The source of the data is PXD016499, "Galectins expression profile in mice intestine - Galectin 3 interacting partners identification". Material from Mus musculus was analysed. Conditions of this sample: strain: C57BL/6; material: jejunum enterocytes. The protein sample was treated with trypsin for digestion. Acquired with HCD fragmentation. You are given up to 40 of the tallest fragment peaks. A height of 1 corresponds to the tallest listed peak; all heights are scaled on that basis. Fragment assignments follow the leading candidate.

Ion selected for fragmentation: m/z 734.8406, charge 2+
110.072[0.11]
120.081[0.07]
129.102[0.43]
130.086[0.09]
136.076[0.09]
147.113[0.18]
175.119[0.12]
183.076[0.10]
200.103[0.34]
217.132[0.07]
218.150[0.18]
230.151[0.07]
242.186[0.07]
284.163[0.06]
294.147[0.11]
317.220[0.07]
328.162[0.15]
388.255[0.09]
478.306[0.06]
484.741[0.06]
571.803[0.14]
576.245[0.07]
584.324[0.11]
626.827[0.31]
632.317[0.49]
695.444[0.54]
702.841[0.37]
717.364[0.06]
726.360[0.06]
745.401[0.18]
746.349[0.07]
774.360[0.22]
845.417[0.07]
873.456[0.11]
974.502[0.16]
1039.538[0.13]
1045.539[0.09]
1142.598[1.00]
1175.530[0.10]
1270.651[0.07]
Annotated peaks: 120.081 imm(F), 129.102 y1-18, 130.086 y1-17, 147.113 y1, 230.151 y2-64, 294.147 y2, 576.245 b4, 702.841 precursor-64^2, 746.349 b6, 845.417 b7, 1175.530 b10
Proposed peptide: [Acetyl]-RFDDAVVQSDM[Oxidation]K
Confidence: 0.25
Other candidates: none close